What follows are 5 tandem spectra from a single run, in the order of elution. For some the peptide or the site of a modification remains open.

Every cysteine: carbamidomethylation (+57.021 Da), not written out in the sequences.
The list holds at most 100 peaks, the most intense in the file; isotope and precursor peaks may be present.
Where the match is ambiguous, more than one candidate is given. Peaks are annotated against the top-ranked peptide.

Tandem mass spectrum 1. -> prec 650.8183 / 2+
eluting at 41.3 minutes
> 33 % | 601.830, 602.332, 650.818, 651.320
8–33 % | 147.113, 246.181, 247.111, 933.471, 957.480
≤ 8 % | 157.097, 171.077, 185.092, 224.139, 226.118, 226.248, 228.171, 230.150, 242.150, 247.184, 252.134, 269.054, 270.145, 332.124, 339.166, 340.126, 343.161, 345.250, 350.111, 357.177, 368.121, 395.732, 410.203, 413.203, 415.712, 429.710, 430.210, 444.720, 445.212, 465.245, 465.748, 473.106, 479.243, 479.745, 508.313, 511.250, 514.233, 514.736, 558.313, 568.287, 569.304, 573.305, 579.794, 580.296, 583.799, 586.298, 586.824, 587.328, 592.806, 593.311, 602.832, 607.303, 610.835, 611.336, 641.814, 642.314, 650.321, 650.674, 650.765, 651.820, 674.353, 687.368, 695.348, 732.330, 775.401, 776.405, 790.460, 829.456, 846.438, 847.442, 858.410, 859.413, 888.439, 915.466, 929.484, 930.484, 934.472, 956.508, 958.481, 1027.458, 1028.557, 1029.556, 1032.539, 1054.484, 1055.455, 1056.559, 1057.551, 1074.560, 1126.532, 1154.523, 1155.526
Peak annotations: 601.830 = prec-98^2, 650.818 = prec^2, 602.332 = prec-98^2 13C, 651.320 = prec^2 13C, 147.113 = y1, 957.480 = b9-98, 246.181 = y2, 1055.455 = b9, 858.410 = b8-98, 641.814 = prec-18^2, 958.481 = b9-98 13C, 1154.523 = b10, 642.314 = prec-18^2 13C, 695.348 = b7-98, 651.820 = prec^2 13C2, 602.832 = prec-98^2 13C2, 479.243 = b9-98^2, 508.313 = y4, 429.710 = b8-98^2, 1155.526 = b10 13C, 859.413 = b8-98 13C, 558.313 = y10-98^2, 413.203 = b4, 1027.458 = a9, 185.092 = b2, 228.171 = y2-18, 157.097 = a2, 345.250 = y3, 888.439 = y7, 444.720 = y7^2, 607.303 = y10^2, 790.460 = y7-98, 732.330 = y6, 247.184 = y2 13C, 1126.532 = a10, 395.732 = y7-98^2, 569.304 = b5, 479.745 = b9-98^2 13C, 430.210 = b8-98^2 13C
Proposed sequence: SPIDRGS[Phospho]YVVK
Match confidence: 99%
Intensity explained: 76%
Order not fixed by the main ion series: I3-D4, G6-S7

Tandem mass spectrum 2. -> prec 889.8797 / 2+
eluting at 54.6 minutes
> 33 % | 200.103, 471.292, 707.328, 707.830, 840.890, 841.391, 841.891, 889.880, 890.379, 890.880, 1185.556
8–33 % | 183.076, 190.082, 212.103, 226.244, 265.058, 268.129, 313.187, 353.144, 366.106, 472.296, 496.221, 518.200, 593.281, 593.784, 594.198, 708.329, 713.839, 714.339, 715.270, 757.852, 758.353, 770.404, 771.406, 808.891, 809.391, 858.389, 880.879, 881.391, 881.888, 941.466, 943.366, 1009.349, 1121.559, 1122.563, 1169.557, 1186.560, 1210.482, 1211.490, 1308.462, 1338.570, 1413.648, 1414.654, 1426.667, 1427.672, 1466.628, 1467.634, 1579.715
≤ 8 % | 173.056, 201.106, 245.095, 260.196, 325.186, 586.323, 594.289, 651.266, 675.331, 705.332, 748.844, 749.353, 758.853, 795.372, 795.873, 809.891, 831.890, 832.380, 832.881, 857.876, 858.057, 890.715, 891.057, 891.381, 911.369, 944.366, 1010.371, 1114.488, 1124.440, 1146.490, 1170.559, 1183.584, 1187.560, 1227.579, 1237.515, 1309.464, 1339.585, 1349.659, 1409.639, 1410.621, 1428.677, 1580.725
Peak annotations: 889.880 = prec^2, 890.379 = prec^2 13C, 840.890 = prec-98^2, 841.391 = prec-98^2 13C, 471.292 = y4, 707.328 = y13^2, 890.880 = prec^2 13C2, 707.830 = y13^2 13C, 841.891 = prec-98^2 13C2, 1185.556 = y11, 593.281 = y11^2, 770.404 = y7, 1186.560 = y11 13C, 1413.648 = y13, 265.058 = b2, 472.296 = y4 13C, 593.784 = y11^2 13C, 708.329 = y13^2 13C2, 1414.654 = y13 13C, 1308.462 = b12, 757.852 = y14^2, 496.221 = b5-98, 1210.482 = b12-98, 366.106 = b3, 771.406 = y7 13C, 758.353 = y14^2 13C, 1121.559 = y11-64, 941.466 = y9, 880.879 = prec-18^2, 268.129 = b3-98, 212.103 = internal NP, 594.198 = b5, 1211.490 = b12-98 13C, 1009.349 = b9, 1122.563 = y11-64 13C, 1187.560 = y11 13C2, 245.095 = internal PM[Oxidation], 758.853 = y14^2 13C2, 1309.464 = b12 13C, 911.369 = b9-98, 594.289 = y11^2 13C2, 891.381 = prec^2 13C3, 325.186 = internal PNL, 1349.659 = y13-64, 857.876 = prec-64^2, 586.323 = y5, 260.196 = y2, 675.331 = y13-64^2, 749.353 = y14-18^2 13C, 748.844 = y14-18^2
Proposed sequence: S[Phospho]PTPMPM[Oxidation]GNPSDPNLK
Match confidence: 99%
Intensity explained: 70%
Order not fixed by the main ion series: S1-P2, P4-M5, P6-M7, G8-N9, P10-S11, P13-N14, L15-K16

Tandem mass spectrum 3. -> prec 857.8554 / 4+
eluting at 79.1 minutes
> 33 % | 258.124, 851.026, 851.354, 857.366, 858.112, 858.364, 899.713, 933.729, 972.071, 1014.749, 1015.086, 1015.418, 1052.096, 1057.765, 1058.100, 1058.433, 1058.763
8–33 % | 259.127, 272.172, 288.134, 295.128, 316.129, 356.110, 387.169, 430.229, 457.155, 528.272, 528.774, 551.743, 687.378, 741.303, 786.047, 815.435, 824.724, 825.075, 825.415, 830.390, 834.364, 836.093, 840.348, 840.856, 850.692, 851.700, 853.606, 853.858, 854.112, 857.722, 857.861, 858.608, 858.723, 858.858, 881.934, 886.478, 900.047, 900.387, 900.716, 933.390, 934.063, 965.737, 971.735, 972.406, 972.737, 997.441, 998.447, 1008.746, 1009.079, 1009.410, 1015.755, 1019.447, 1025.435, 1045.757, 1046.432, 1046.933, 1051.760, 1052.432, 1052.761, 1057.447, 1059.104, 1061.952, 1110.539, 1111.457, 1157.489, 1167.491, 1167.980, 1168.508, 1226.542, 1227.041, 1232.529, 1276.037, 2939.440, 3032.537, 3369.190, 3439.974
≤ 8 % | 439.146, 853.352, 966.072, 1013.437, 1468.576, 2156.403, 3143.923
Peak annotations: 1058.100 = y29^3 13C, 258.124 = b2, 1058.433 = y29^3 13C2, 1057.765 = y29^3, 1014.749 = y28^3, 858.364 = prec^4 13C2, 1015.086 = y28^3 13C, 972.071 = y27^3 13C, 858.112 = prec^4 13C, 851.026 = y24^3 13C, 1015.418 = y28^3 13C2, 851.354 = y24^3 13C2, 933.729 = y26^3 13C, 1058.763 = y29^3 13C3, 899.713 = y25^3, 900.047 = y25^3 13C, 972.406 = y27^3 13C2, 857.861 = prec^4, 934.063 = y26^3 13C2, 850.692 = y24^3, 430.229 = y4, 971.735 = y27^3, 1046.432 = y20^2, 858.608 = prec^4 13C3, 853.606 = prec-17^4, 933.390 = y26^3, 387.169 = b3, 1167.491 = y22^2, 900.387 = y25^3 13C2, 1227.041 = y24-98^2 13C, 830.390 = y8, 997.441 = y20-98^2, 528.774 = y10^2 13C, 1226.542 = y24-98^2, 528.272 = y10^2, 834.364 = y16^2, 854.112 = prec-17^4 13C2, 900.716 = y25^3 13C3, 853.858 = prec-17^4 13C, 259.127 = b2 13C, 1061.952 = y21-98^2, 1015.755 = y28^3 13C3, 972.737 = y27^3 13C3, 1046.933 = y20^2 13C, 853.352 = prec-18^4
Proposed sequence: AWEEDTFSELEGDDHTAGSES[Phospho]PKAEAEPDAK
Match confidence: 70%
Runners-up: AWEEDTFSELEGDDHTAGS[Phospho]ESPKAEAEPDAK (confidence 20%)
Too few site-determining ions to place the modification firmly.

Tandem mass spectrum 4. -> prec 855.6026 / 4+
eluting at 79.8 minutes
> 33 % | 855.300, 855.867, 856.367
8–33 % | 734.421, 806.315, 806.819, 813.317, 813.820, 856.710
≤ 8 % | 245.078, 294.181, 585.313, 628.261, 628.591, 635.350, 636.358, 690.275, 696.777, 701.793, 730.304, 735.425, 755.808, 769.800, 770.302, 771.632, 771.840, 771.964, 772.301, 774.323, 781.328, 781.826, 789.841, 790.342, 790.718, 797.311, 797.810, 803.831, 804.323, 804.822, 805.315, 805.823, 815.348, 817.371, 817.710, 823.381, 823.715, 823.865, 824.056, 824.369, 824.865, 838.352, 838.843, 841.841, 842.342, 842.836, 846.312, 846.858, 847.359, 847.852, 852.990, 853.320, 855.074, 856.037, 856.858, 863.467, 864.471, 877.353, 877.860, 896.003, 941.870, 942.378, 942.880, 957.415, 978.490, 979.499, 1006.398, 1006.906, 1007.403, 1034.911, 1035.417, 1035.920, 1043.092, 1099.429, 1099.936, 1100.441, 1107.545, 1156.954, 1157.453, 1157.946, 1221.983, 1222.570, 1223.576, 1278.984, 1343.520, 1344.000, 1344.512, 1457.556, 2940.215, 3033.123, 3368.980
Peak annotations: 734.421 = y6, 978.490 = y8, 635.350 = y5, 1006.398 = b18^2, 1099.429 = b20^2, 294.181 = y2, 941.870 = b17^2, 942.378 = b17^2 13C, 1006.906 = b18^2 13C, 1099.936 = b20^2 13C, 863.467 = y7, 636.358 = y5 13C, 1157.453 = b21^2 13C, 979.499 = y8 13C, 1100.441 = b20^2 13C2, 1156.954 = b21^2, 774.323 = b8-18, 1035.417 = b19^2 13C, 735.425 = y6 13C, 1223.576 = y10 13C, 1222.570 = y10, 877.860 = b16^2 13C, 1343.520 = b24^2, 628.261 = b17^3, 864.471 = y7 13C, 1034.911 = b19^2, 1157.946 = b21^2 13C2, 1107.545 = y9, 877.353 = b16^2, 1457.556 = b13, 690.275 = b19^3, 772.301 = b21^3 13C2, 957.415 = b18-98^2, 841.841 = b15^2, 1278.984 = b23^2, 1007.403 = b18^2 13C2, 1035.920 = b19^2 13C2, 842.342 = b15^2 13C, 942.880 = b17^2 13C2, 853.320 = b23^3 13C, 896.003 = b24^3, 628.591 = b17^3 13C, 771.632 = b21^3, 852.990 = b23^3, 771.964 = b21^3 13C
Proposed sequence: YGGDAGDRS[Phospho]PTHYPQAEEGEDEDEVNNLFK
Match confidence: 80%
Runners-up: YGGDAGDRSPT[Phospho]HYPQAEEGEDEDEVNNLFK (confidence 10%)
Too few site-determining ions to place the modification firmly.

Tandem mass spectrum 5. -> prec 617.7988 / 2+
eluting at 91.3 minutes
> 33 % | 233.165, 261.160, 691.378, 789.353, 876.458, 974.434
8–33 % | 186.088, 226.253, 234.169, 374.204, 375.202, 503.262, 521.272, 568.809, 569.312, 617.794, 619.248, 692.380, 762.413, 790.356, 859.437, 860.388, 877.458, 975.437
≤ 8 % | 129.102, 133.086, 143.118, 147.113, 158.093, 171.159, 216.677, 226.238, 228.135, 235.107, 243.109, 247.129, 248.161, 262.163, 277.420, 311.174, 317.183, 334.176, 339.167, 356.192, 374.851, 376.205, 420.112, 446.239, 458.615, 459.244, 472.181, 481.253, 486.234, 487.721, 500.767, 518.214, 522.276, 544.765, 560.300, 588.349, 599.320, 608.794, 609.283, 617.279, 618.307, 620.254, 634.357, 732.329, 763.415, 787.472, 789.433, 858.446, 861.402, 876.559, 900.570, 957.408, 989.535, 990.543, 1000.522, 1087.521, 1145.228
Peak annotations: 233.165 = a2, 876.458 = y9-98, 974.434 = y9, 261.160 = b2, 691.378 = y7-98, 789.353 = y7, 975.437 = y9 13C, 375.202 = b3, 521.272 = y5-98, 762.413 = y8-98, 374.204 = y4-98, 877.458 = y9-98 13C, 860.388 = y8, 568.809 = prec-98^2, 617.794 = prec^2, 234.169 = a2 13C, 692.380 = y7-98 13C, 503.262 = b5, 186.088 = internal NA, 569.312 = prec-98^2 13C, 790.356 = y7 13C, 957.408 = y9-17, 1087.521 = y10, 446.239 = b4, 989.535 = y10-98, 609.283 = prec-17^2, 356.192 = internal LNAG, 522.276 = y5-98 13C, 262.163 = b2 13C, 243.109 = internal NAG, 158.093 = internal NA-28, 129.102 = y1-18, 634.357 = y6-98, 763.415 = y8-98 13C, 487.721 = y9^2, 732.329 = y6, 147.113 = y1, 486.234 = b5-17, 228.135 = internal LN, 599.320 = b6-17, 472.181 = y4, 248.161 = y2, 990.543 = y10-98 13C, 608.794 = prec-18^2, 376.205 = b3 13C, 317.183 = y3-98
Proposed sequence: FLNAGIFGS[Phospho]TK
Match confidence: 95%
Runners-up: FLNAGIFGST[Phospho]K (confidence 5%)
Too few site-determining ions to place the modification firmly.
Intensity explained: 80%
Source protein: Phenylalanine ammonia-lyase 1 (PAL1, P35510)
Order not fixed by the main ion series: I6-F7, G8-S9

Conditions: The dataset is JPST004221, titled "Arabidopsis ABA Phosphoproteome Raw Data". Sampled organism(s): Arabidopsis thaliana. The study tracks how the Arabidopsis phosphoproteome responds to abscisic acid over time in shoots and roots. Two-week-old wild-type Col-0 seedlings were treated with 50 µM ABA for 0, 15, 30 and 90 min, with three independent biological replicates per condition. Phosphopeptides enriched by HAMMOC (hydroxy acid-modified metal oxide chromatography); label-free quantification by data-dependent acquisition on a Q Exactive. The digesting enzyme was trypsin. Run on Q Exactive, fragmented with HCD.